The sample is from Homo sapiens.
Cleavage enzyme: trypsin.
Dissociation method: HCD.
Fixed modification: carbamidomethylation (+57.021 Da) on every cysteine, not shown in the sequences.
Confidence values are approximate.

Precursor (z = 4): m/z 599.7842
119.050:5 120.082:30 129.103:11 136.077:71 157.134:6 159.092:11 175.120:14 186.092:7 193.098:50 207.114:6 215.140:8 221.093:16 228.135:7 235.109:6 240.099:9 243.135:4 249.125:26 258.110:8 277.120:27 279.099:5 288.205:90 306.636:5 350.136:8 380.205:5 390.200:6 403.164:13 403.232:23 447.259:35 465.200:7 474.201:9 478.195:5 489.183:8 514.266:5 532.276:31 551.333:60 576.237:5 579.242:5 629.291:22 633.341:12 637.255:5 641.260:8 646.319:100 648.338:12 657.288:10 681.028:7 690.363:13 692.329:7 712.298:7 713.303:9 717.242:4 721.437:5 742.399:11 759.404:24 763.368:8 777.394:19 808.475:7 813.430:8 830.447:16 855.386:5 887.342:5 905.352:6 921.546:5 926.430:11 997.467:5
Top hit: GYEQYAYDGKDYLALNEDLR
Probability correct: 0.99
Runners-up: none close
Modified residues: none | Source protein: HLA class I histocompatibility antigen, alpha chain G (HLA-G, P17693) | Precursor neutral mass: 2395.108 Da
Ion assignments: imm. Y at 136.077; y1 at 175.120; a2 at 193.098; int(YA-28) at 207.114; b2 at 221.093; int(LN) at 228.135; int(YA) at 235.109; int(EQ-18) at 240.099; int(EQ) at 258.110; int(YD) at 279.099; y2 at 288.205; b3 at 350.136; y6^2 at 380.205; y3 at 403.232; b4 at 478.195; y4-18 at 514.266; y4 at 532.276; y5-17 at 629.291; b11-17^2 at 637.255; b5 at 641.260; y5 at 646.319; b6 at 712.298; y6 at 759.404; y7 at 830.447